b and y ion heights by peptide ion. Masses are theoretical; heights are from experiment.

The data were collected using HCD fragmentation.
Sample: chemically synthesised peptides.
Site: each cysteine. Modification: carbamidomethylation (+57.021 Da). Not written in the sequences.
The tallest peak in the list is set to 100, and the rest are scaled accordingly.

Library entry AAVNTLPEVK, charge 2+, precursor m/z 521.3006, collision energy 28
800.451:100 [y7]
472.277:83 [y4]
686.408:47 [y6]
143.081:36 [b2]
585.361:28 [y5]
242.150:26 [b3]
899.520:25 [y8]
450.263:19 [y8++]
246.181:17 [y2]
147.113:9 [y1]
356.193:6 [b4]
457.241:6 [b5]
400.729:5 [y7++]
570.325:3 [b6]
375.224:2 [y3]
485.782:2 [y9++]
970.557:2 [y9]

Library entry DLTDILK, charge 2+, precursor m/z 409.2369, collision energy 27
589.356:100 [y5]
330.166:25 [b3]
229.118:20 [b2]
260.197:19 [y2]
147.113:14 [y1]
488.308:14 [y4]
373.281:12 [y3]
351.723:2 [y6++]
445.193:2 [b4]

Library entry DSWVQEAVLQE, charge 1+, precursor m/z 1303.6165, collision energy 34
389.146:100 [b3]
816.352:88 [b7]
488.214:66 [b4]
745.315:61 [b6]
915.421:32 [b8]
276.119:20 [y2]
616.273:18 [b5]
389.203:15 [y3]
203.066:4 [b2]

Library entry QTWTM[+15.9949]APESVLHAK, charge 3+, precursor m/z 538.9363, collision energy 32
880.489:100 [y8]
440.748:82 [y8++]
654.393:74 [y6]
355.209:42 [y3]
783.436:39 [y7]
468.293:38 [y4]
951.526:26 [y9]
218.150:18 [y2]
567.361:15 [y5]
476.267:11 [y9++]
147.113:10 [y1]
230.114:10 [b2]
517.241:9 [b4]
600.308:8 [y11++]
664.276:6 [b5]
735.313:6 [b6]
327.700:5 [y6++]
549.784:5 [y10++]
284.184:2 [y5++]
416.193:2 [b3]
1098.561:2 [y10]
234.650:1 [y4++]
693.348:1 [y12++]

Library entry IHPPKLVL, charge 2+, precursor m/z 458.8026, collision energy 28
666.455:100 [y6]
251.150:51 [b2]
402.261:8 [y7++]
569.402:4 [y5]
333.731:3 [y6++]
393.255:3 [b7++]
132.102:2 [y1]
231.170:2 [y2]
686.435:1 [b6]

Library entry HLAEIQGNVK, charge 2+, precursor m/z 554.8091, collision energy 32
858.468:100 [y8]
251.150:91 [b2]
971.552:34 [y9]
417.246:17 [y4]
863.437:15 [b8]
147.113:14 [y1]
658.388:13 [y6]
787.431:13 [y7]
564.314:12 [b5]
451.230:11 [b4]
545.304:10 [y5]
246.181:9 [y2]
692.373:8 [b6]
322.187:7 [b3]
749.394:7 [b7]
962.505:6 [b9]
346.690:4 [b6++]
360.224:4 [y3]
375.201:2 [b7++]
481.756:2 [b9++]